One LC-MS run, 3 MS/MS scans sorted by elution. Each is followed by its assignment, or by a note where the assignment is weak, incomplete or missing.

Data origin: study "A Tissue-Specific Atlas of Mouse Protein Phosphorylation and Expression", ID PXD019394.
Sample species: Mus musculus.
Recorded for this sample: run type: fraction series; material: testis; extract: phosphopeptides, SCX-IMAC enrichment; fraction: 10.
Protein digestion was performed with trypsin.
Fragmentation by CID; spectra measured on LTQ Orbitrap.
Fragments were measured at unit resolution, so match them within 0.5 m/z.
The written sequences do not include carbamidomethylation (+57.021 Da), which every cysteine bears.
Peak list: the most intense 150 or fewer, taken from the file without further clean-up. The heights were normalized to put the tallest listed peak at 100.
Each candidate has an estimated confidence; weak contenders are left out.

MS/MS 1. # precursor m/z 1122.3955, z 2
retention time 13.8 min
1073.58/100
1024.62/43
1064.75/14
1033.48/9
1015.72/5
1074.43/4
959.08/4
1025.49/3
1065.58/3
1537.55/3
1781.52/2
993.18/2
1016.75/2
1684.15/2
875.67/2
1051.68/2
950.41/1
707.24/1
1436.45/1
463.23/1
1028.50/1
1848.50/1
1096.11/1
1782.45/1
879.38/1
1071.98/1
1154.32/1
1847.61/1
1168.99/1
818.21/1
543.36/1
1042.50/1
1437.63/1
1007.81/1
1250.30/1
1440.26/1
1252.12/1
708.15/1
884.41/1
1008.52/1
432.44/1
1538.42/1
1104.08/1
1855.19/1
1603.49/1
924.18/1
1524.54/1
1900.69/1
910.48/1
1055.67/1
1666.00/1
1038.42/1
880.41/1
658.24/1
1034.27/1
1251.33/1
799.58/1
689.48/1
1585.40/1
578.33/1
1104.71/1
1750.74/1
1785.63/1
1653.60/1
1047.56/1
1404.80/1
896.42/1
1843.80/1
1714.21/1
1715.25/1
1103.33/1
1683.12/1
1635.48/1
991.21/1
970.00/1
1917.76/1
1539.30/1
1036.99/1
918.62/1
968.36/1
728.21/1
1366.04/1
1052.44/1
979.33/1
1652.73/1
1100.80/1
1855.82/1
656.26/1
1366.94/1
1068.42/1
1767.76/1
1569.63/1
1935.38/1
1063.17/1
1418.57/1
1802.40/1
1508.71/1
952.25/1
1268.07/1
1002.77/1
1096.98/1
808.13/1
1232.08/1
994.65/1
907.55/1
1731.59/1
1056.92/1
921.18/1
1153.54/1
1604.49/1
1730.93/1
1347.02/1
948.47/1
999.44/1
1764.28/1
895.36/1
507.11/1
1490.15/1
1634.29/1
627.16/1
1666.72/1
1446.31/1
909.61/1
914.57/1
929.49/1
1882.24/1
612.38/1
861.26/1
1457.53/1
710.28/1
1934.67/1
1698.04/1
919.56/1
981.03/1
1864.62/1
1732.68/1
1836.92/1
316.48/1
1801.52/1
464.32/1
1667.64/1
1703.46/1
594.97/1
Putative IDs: {"TKS(+79.97)DES(+79.97)GEEKNGDEDCQR": "90%", "T(+79.97)KSDES(+79.97)GEEKNGDEDCQR": "5%"}
Calculated monoisotopic mass: 2242.7723 Da
Measured neutral mass: 2242.776 Da
Annotation for the leading candidate: {"993.18": "y8+", "1537.55": "b13+", "1781.52": "b15+", "959.08": "y16-H3PO4++", "1073.58": "parent-H3PO4++", "1538.42": "b13+ 13C", "1782.45": "b15+ 13C"}

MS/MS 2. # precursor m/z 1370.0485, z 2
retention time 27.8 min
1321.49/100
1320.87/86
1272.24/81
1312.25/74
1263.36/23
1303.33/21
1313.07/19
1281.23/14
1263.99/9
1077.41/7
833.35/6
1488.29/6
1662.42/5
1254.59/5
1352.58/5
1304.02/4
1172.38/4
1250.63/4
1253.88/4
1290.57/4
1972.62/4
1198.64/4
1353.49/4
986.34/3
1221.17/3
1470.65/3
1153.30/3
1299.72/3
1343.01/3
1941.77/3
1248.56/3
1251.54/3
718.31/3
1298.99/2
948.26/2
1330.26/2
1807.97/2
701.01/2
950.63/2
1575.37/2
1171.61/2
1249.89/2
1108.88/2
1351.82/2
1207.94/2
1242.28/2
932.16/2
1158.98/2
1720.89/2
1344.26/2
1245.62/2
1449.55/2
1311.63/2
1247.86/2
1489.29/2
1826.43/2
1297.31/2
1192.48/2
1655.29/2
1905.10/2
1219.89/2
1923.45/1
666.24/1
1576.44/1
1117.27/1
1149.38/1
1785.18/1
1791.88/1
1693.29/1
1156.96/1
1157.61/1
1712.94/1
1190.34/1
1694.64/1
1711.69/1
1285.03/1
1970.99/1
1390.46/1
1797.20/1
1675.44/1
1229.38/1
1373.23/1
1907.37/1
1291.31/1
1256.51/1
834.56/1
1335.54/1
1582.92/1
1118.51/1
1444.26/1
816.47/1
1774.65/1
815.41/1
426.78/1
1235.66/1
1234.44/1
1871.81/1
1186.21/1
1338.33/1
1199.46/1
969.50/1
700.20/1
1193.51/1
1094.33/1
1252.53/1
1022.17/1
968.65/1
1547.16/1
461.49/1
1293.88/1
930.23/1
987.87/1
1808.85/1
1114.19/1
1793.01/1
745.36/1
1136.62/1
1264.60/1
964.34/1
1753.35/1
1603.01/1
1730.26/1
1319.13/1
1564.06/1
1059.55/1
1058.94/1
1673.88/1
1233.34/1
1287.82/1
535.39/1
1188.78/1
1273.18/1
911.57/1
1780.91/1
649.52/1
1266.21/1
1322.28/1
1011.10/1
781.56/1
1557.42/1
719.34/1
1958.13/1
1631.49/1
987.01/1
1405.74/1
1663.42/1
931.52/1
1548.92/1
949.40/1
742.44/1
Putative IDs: {"NLAKPGVTS(+79.97)TSDS(+79.97)EDEDDQEGEKK": "35%", "NLAKPGVTSTS(+79.97)DS(+79.97)EDEDDQEGEKK": "25%", "NLAKPGVTST(+79.97)SDS(+79.97)EDEDDQEGEKK": "20%", "NLAKPGVT(+79.97)STSDS(+79.97)EDEDDQEGEKK": "15%"}
Measured neutral mass: 2738.082 Da
Annotation for the leading candidate: {"718.31": "y6+", "833.35": "y7+", "1077.41": "y9+", "1221.17": "y21++", "1251.54": "b12+", "1303.33": "y11-H2O+", "1263.99": "y23-H3PO4++", "1304.02": "y23-H2O++", "1449.55": "b14-H3PO4+", "1320.87": "parent-H3PO4++", "719.34": "y6+ 13C", "1252.53": "b12+ 13C"}

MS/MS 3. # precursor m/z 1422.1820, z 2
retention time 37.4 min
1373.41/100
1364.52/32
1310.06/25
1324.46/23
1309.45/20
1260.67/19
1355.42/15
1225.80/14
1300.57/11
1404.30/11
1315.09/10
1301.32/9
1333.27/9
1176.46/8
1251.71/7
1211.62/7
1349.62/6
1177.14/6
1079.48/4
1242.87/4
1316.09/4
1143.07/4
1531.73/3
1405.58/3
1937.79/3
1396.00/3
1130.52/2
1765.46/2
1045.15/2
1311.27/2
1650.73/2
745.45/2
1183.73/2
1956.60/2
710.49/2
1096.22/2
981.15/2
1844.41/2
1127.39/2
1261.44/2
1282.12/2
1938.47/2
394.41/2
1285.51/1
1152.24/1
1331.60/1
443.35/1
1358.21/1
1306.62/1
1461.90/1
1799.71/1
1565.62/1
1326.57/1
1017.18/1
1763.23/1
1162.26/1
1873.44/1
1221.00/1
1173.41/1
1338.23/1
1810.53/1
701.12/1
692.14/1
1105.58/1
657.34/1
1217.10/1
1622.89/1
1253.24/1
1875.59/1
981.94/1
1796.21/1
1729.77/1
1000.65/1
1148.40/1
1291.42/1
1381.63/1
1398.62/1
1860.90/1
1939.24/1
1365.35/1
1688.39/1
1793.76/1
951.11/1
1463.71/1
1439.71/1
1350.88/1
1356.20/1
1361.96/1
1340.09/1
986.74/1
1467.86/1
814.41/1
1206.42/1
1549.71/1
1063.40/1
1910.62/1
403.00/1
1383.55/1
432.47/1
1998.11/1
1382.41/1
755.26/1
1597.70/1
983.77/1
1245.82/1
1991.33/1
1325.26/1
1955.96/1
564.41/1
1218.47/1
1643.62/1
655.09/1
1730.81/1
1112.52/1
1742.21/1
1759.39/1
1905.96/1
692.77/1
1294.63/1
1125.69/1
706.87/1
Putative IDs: no peptide assigned
Measured neutral mass: 2842.349 Da